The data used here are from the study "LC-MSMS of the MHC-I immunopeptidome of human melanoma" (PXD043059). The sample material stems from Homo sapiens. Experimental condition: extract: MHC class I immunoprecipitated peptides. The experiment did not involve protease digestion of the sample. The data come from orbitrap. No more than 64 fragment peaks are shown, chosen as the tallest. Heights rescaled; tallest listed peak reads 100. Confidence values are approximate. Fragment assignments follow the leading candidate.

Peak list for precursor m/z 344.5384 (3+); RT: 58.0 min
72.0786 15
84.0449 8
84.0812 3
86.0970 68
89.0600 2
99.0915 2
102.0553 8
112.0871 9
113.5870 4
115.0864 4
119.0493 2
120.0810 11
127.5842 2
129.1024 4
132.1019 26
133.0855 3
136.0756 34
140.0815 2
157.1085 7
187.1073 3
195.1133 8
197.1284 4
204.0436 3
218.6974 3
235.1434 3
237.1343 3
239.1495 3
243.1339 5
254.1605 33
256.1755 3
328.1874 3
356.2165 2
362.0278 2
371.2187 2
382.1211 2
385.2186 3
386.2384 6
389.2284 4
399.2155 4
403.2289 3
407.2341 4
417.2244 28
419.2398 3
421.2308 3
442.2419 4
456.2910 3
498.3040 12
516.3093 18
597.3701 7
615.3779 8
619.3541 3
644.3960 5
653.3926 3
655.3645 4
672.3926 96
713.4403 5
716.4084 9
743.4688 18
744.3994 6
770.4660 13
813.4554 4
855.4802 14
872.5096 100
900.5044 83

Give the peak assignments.
- y1 +L, 132.1019
- y4 +RVE, 516.3093
- y5 +V, 615.3779
- b2 +RP, 254.1605
- b2^2, 127.5842
- b3 +Y, 417.2244
- b5 +VR, 672.3926
- b6^2 +V, 386.2384
- b7 +E, 900.5044
- y2-H2O, 243.1339
- y4-H2O, 498.3040
- y5-H2O, 597.3701
- b2-NH3, 237.1343
- b3-H2O, 399.2155
- b5-NH3, 655.3645
- b5-NH3^2, 328.1874
- b7-NH3^2, 442.2419
- a3, 389.2284
- a5, 644.3960
- a7, 872.5096
- internal VR, 256.1755
- internal RVE, 385.2186
- internal YVR, 419.2398
- internal PYVRVE, 744.3994
- imm. E-H2O, 84.0449
- imm. L/I, 86.0970
- imm. E, 102.0553
- imm. R-NH3, 112.0871
- imm. Y, 136.0756

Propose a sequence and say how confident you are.
RPYVRVEL (0.99)